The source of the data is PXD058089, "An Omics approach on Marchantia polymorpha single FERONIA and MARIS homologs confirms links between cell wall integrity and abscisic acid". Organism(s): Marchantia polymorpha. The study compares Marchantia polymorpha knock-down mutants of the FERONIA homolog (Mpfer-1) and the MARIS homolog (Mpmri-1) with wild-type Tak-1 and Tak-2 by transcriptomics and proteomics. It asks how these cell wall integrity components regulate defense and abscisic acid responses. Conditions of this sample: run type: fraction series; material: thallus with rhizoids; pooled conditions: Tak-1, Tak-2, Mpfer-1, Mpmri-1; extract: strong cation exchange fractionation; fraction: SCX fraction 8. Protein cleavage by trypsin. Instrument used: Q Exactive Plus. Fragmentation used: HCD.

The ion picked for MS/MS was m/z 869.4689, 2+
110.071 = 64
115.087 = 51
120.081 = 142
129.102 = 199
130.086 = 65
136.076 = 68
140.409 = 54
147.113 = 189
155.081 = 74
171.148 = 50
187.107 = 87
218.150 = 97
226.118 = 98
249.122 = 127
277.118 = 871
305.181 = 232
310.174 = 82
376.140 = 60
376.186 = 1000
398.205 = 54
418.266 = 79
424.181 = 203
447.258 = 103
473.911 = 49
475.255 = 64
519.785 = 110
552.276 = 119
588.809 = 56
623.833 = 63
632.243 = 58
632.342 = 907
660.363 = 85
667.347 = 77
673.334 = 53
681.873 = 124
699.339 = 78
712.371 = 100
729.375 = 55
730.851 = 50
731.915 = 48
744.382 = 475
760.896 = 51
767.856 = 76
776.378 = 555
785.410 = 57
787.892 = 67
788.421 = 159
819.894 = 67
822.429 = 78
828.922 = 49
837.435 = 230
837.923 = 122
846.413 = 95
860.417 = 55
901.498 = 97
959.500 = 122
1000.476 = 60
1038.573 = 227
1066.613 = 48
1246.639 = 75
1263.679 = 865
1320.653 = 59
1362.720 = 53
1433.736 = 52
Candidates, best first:
- FEVVPQHIQNQISAK: 99%
Intensity explained: 65%
Bond coverage: 11 of 14
Protein match: Elongation factor G, chloroplastic (AXG93_4577s1040, A0A176W5Y1)
Residues: 769-783
Order not shown by the fragments: F1-E2, P5-Q6, N10-Q11
Peak identities:
ion	m/z
H immonium	110.071
F immonium	120.081
y1-18	129.102
y1-17	130.086
y1	147.113
y2	218.150
int(PQ)	226.118
a2	249.122
b2	277.118
y3	305.181
b3	376.186
y4	418.266
a4	447.258
b4	475.255
y9^2+	519.785
y11-17^2+	623.833
y11^2+	632.342
y6	660.363
y12^2+	681.873
b13^2+	760.896
b14-17^2+	787.892
y7	788.421
b7	837.435
y8	901.498
y9	1038.573
y11-17	1246.639
y11	1263.679
b11	1320.653
b12	1433.736